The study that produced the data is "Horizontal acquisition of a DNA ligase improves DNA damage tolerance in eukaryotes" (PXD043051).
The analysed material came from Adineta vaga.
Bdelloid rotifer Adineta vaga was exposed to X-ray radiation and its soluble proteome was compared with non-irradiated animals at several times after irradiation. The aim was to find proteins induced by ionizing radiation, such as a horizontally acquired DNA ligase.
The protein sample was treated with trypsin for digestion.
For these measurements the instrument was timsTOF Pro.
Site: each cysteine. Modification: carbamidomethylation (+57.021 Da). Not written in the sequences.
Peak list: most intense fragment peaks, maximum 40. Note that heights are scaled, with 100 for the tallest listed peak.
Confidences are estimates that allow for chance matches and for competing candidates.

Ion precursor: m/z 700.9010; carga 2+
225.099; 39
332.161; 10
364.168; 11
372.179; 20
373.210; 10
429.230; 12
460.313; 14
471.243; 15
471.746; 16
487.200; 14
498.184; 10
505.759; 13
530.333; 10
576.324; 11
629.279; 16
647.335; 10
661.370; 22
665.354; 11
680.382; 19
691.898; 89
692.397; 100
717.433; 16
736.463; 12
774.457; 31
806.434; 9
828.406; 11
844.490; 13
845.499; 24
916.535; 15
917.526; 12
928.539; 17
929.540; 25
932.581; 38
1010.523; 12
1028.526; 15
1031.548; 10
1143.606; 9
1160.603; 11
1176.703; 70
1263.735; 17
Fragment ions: 460.313 = y4, 736.463 = y6, 932.581 = y8, 1176.703 = y10, 1263.735 = y11, 225.099 = b2, 828.406 = b7, 471.243 = b8 2+, 1028.526 = b9, 647.335 = b6-H2O, 1010.523 = b9-H2O, 505.759 = b9-H2O 2+, 691.898 = precursor-H2O 2+, 692.397 = precursor-NH3 2+, 332.161 = int SPF, 471.746 = b8 2+ isotope
Peptide call: HSPFPVYLSILK (secure)
Modified residues: none
Precursor mass error: +0.8 ppm
Intensity explained: 57%
Cleavages seen: 7 of 11
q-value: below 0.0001
Stretches of unproven order: P3-F4, P5-V6, I10-K12